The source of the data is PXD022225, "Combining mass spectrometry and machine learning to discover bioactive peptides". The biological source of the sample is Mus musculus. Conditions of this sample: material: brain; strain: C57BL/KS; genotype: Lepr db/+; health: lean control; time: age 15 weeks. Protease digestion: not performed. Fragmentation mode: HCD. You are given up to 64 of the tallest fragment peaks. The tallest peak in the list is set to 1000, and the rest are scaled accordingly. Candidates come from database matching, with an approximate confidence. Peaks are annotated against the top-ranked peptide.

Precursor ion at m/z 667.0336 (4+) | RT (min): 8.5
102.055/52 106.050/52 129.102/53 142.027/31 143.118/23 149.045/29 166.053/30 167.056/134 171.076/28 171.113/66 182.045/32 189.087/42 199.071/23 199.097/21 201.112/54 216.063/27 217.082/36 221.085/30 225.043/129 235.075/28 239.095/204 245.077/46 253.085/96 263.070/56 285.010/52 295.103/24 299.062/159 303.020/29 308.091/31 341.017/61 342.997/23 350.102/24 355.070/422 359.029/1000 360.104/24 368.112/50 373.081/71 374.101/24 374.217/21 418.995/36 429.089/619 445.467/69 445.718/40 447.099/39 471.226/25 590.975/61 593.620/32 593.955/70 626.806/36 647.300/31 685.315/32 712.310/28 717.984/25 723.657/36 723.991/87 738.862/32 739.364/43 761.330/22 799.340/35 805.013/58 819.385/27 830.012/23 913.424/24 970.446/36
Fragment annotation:
  102.055 imm. E
  106.050 y1
  143.118 a2
  171.113 b2
  189.087 y2-CH4SO
  235.075 y2-H2O
  253.085 y2
  350.102 y3-H2O
  368.112 y3
  626.806 b12++
  647.300 b18+++
  685.315 b19+++
  723.657 b20+++
  723.991 b20+++ isotope
  805.013 b22+++
  819.385 b15++
  913.424 b17++
  970.446 b18++
Best hit: LGTGDNRAKDSHQQESTNNDEDM[Oxidation]S
Confidence: fairly confident, 90%
Modifications: oxidation on M23
Chemical formula: C101H161N35O48S
Theoretical neutral mass: 2664.0954 Da
Matched intensity: 16%
Bonds covered: 10 of 23
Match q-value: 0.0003
From protein: Proenkephalin-A (Penk, P22005)
Protein's organism: Mus musculus
Order taken from the database: L1-G2, T3-H12, Q13-E15, S16-T17